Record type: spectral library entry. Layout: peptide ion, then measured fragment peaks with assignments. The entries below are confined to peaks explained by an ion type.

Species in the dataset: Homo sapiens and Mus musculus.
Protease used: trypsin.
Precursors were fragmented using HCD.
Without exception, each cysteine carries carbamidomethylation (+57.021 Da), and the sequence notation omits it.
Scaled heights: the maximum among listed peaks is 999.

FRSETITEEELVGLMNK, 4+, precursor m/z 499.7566
120.081	999	immonium F
129.102	582	y1-H2O
130.086	177	y1-NH3
147.113	335	y1
261.157	157	y2
392.197	133	y3
562.302	458	y5
621.301	210	b5
661.368	122	y6
734.380	107	b6
835.422	104	b7
1222.569	163	b10
Match confidence: secure

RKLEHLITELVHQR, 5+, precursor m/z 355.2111
110.071	401	immonium H
175.119	171	y1
203.102	248	TE-CO internal
215.139	84	IT internal
220.621	247	y3^2
222.135	55	b5^3
231.097	301	TE internal
270.154	99	y4^2
303.177	230	y2
323.692	61	b5-H2O^2
324.185	52	b5-NH3^2
326.698	142	y5^2
332.698	999	b5^2
344.181	102	ITE internal
351.808	98	parent-NH3^5
382.213	128	y6-H2O^2
389.239	812	b6^2
391.221	86	y6^2
440.236	476	y3
441.742	276	y7^2
445.783	58	b7^2
539.303	327	y4
560.824	57	b9^2
652.389	303	y5
664.386	95	b5
781.433	77	y6
Match confidence: secure